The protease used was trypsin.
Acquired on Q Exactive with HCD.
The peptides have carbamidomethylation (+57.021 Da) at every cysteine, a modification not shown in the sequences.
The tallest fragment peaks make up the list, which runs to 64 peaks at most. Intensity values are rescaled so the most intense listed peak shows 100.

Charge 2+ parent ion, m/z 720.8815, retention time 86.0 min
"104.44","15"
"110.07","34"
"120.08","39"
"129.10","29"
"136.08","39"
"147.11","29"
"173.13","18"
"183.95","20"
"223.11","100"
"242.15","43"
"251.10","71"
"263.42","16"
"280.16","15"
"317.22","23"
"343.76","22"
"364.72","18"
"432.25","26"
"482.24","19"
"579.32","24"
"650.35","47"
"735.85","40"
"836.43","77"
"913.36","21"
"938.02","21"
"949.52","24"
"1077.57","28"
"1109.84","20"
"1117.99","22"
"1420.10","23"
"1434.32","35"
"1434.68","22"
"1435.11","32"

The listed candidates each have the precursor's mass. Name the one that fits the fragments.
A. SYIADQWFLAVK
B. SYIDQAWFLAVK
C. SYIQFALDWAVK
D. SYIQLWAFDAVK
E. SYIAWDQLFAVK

D, which is SYIQLWAFDAVK.

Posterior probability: 99%
Peak identities: 120.08 (Imm-F); 129.10 (y1-H2O); 136.08 (Imm-Y); 147.11 (y1); 223.11 (a2); 242.15 (int(IQ)); 251.10 (b2); 317.22 (y3); 432.25 (y4); 579.32 (y5); 650.35 (y6); 836.43 (y7); 949.52 (y8); 1077.57 (y9)